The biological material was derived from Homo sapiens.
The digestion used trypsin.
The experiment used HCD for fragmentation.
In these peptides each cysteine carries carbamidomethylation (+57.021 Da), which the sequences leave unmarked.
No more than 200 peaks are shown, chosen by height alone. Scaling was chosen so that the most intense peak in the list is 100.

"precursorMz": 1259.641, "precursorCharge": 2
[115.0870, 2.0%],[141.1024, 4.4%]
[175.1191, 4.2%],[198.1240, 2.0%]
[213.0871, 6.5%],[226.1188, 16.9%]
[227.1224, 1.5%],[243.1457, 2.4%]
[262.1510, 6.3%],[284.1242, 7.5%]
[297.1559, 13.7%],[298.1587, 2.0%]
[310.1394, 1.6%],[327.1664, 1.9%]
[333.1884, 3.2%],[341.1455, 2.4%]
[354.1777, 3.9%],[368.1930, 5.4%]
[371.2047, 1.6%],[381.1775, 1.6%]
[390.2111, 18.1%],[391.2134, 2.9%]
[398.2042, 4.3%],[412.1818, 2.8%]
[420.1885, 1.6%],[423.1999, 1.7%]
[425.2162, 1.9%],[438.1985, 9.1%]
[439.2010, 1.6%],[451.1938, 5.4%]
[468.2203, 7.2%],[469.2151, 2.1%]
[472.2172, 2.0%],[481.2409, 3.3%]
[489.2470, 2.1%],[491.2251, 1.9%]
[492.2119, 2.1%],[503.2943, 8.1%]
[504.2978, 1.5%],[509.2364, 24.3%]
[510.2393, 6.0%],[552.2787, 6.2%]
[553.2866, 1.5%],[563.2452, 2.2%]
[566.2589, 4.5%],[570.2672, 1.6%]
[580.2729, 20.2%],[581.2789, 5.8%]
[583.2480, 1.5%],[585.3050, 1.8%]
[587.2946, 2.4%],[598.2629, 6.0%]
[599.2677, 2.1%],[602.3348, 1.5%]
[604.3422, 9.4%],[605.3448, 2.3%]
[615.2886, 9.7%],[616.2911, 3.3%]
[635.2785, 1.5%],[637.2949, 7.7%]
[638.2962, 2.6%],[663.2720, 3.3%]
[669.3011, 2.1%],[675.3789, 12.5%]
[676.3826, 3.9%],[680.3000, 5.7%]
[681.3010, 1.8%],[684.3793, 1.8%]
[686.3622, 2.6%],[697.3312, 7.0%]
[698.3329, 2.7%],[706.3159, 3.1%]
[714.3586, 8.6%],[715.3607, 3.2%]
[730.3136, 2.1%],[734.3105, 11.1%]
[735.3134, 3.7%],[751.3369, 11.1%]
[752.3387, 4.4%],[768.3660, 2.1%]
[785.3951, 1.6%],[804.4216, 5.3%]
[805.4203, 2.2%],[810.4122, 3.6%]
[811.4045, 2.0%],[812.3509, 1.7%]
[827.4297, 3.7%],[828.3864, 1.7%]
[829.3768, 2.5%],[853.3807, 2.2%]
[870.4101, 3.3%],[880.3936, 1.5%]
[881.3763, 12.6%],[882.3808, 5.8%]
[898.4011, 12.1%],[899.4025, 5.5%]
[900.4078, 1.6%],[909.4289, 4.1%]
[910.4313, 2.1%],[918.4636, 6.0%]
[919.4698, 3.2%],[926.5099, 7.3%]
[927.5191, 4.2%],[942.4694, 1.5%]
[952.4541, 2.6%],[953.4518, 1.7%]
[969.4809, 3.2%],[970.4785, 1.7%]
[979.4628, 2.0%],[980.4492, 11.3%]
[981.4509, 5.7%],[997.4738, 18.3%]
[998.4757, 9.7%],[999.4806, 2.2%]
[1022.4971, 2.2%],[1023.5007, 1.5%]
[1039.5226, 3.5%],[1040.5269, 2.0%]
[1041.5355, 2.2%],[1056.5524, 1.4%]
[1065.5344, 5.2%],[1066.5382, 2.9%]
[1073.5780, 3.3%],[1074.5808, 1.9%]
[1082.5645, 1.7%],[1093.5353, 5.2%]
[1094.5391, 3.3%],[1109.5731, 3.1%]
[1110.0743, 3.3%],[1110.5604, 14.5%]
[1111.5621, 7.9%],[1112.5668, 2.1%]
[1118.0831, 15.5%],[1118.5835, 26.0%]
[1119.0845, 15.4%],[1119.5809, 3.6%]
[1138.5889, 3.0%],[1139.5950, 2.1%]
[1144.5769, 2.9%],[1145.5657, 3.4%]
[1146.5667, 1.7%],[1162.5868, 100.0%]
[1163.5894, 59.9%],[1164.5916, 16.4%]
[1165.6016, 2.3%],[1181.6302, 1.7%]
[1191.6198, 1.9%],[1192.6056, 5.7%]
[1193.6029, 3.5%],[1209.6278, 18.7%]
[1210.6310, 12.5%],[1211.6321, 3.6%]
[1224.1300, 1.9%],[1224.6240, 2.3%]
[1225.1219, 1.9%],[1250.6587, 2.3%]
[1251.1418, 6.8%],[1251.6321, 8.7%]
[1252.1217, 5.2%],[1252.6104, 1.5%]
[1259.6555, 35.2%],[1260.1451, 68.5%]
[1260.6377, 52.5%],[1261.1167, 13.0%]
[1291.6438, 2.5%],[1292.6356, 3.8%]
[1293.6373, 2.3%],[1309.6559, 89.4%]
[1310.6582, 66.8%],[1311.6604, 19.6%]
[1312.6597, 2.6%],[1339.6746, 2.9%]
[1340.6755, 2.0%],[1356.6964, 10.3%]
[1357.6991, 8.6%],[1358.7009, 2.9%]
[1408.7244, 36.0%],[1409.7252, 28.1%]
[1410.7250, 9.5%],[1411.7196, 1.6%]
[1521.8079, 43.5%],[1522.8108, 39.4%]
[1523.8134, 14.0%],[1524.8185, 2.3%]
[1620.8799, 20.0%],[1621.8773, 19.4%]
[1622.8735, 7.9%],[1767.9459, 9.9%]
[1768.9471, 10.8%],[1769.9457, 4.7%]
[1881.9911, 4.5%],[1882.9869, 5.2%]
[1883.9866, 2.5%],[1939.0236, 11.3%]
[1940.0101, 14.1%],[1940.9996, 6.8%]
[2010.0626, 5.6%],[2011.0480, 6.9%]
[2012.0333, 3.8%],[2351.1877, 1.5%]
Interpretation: APDPQAGNFVLVFPFNEATLGASR (prob. 99%)
Mods: none
Chemical formula: C115H172N30O34
Monoisotopic mass: 2517.2652 Da
Explained intensity: 76%
Bonds covered: 22 of 23
From protein: Probable tubulin polyglutamylase TTLL2 (TTLL2, Q9BWV7)
Protein positions: 548-571
Species: Homo sapiens
Neutral mass: 2517.267 Da
Explained peaks: y11 = 1162.59, y12 = 1309.66, y12 M+1 = 1310.66, y11 M+1 = 1163.59, y14 = 1521.81, y14 M+1 = 1522.81, y13 = 1408.72, y13 M+1 = 1409.73, y21(2+) M+1 = 1118.58, b5 = 509.24, b6 = 580.27, y15 = 1620.88, y12 M+2 = 1311.66, y15 M+1 = 1621.88, b12 = 1209.63, b10 = 997.47, y4 = 390.21, int. PQ = 226.12, y11 M+2 = 1164.59, y21(2+) = 1118.08, y21(2+) M+2 = 1119.08, b11 = 1110.56, y14 M+2 = 1523.81, int. PQA = 297.16, b9-NH3 = 881.38, b12 M+1 = 1210.63, y7 = 675.38, b9 = 898.40, b10-NH3 = 980.45, y18 = 1939.02, b8 = 751.34, b8-NH3 = 734.31, y16 M+1 = 1768.95, b13 = 1356.70, y16 = 1767.95, b10 M+1 = 998.48, int. PQAGNF = 615.29, y13 M+2 = 1410.73, y6 = 604.34, int. PDPQ = 438.20, b13 M+1 = 1357.70, y5 = 503.29, y15 M+2 = 1622.87, b11 M+1 = 1111.56, b7 = 637.29, b3 = 284.12, int. PQAGN = 468.22, int. PD = 213.09, y2 = 262.15, a6 = 552.28, y9 = 918.46, b5 M+1 = 510.24, b6 M+1 = 581.28, b9-NH3 M+1 = 882.38, b10-NH3 M+1 = 981.45, b12-NH3 = 1192.61, y19 = 2010.06, b9 M+1 = 899.40, y8 = 804.42, y10 = 1065.53, y17 M+1 = 1882.99, b11-NH3 = 1093.54, y16 M+2 = 1769.95, y17 = 1881.99, int. PDPQAG = 566.26, b8 M+1 = 752.34, a2 = 141.10, y1 = 175.12, int. PQAG = 354.18, y7 M+1 = 676.38, y12-NH3 = 1292.64, b8-NH3 M+1 = 735.31, b12 M+2 = 1211.63, y21(2+) M+3 = 1119.58, b12-NH3 M+1 = 1193.60, y11-NH3 = 1145.57, b11-NH3 M+1 = 1094.54, int. PQAGNF M+1 = 616.29, a9 = 870.41, a5 = 481.24, y21-NH3(2+) M+1 = 1110.07, y9 M+1 = 919.47, a10 = 969.48, y3 = 333.19, y21-NH3(2+) = 1109.57, b13-NH3 = 1339.67, y10 M+1 = 1066.54, y4 M+1 = 391.21, y11-H2O = 1144.58, b13 M+2 = 1358.70, int. DPQA = 412.18, y12 M+3 = 1312.66, b7 M+1 = 638.30, y17 M+2 = 1883.99, y12-H2O = 1291.64, int. DPQ = 341.15, y11 M+3 = 1165.60, y14 M+3 = 1524.82, y23(2+) M+1 = 1224.62, y12-NH3 M+1 = 1293.64, y6 M+1 = 605.34, b6-NH3 = 563.25, b10 M+2 = 999.48, y8 M+1 = 805.42, b5-NH3 = 492.21, b11 M+2 = 1112.57, b13-NH3 M+1 = 1340.68, b10-H2O = 979.46, int. PQ-CO = 198.12, int. PQA M+1 = 298.16, b5-H2O = 491.23, y23(2+) = 1224.13, b12-H2O = 1191.62, y23(2+) M+2 = 1225.12, a12 = 1181.63, a11 = 1082.56, a10 M+1 = 970.48, y11-NH3 M+1 = 1146.57, b4 = 381.18, int. PDP = 310.14, b9 M+2 = 900.41, int. PDPQ M+1 = 439.20, y13 M+3 = 1411.72, b9-H2O = 880.39, int. PQ M+1 = 227.12, a6 M+1 = 553.29, y5 M+1 = 504.30